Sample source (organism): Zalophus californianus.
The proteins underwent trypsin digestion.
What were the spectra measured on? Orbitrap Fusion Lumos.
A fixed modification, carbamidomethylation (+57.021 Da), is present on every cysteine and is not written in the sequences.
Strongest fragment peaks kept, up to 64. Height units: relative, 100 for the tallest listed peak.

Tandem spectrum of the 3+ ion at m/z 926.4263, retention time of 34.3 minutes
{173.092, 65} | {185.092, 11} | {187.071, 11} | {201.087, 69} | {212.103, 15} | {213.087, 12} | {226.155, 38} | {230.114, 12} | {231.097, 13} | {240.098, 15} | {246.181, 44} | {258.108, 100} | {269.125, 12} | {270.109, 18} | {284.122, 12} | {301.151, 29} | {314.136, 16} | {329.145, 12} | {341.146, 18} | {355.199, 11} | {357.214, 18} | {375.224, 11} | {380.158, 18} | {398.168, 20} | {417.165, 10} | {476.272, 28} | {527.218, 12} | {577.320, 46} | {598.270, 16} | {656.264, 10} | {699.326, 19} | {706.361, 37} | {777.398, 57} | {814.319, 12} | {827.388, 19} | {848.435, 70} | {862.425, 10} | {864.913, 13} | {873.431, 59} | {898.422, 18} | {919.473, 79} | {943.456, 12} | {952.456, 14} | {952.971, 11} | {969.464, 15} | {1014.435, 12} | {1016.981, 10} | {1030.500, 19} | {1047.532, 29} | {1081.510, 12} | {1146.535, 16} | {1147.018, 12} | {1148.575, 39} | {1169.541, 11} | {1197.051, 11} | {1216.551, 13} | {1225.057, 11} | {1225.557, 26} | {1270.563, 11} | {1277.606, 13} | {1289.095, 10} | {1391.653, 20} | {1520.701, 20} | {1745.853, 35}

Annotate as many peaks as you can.
y2+ +VK 246.181 | y3+ +E 375.224 | y4+ +T 476.272 | y5+ +T 577.320 | y6+ +E 706.361 | y7+ +A 777.398 | y8+ +A 848.435 | y9+ +A 919.473 | y10+ +Q 1047.532 | y11+ +T 1148.575 | y12+ +E 1277.606 | y13+ +N 1391.653 | y14+ +E 1520.701 | y16+ +PK 1745.853 | y16++ 873.431 | y18++ +GT 952.456 | y19++ +E 1016.981 | y20++ +E 1081.510 | y23++ +GTE 1225.057 | y25++ +GA 1289.095 | b2+ +AE 201.087 | b3+ +G 258.108 | b4+ +A 329.145 | y3-H2O+ 357.214 | y10-NH3+ 1030.500 | y16-NH3++ 864.913 | y18-H2O++ 943.456 | y23-NH3++ 1216.551 | b3-H2O+ 240.098 | a2+ 173.092 | a3+ 230.114 | a4+ 301.151 | internal-EG 187.071 | internal-TE-H2O 213.087 | internal-PK 226.155 | internal-TE 231.097 | internal-PKE 355.199 | internal-PKENET 699.326 | y23++ 13C 1225.557

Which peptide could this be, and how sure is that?
1. AEGAGTEEEGTPKENETQAAAETTEVK - 99%

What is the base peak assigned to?
The peak at m/z 258.108 is b3+: the first 3 residues (AEG), charge 1+.

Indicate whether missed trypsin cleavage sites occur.
1 (after K13).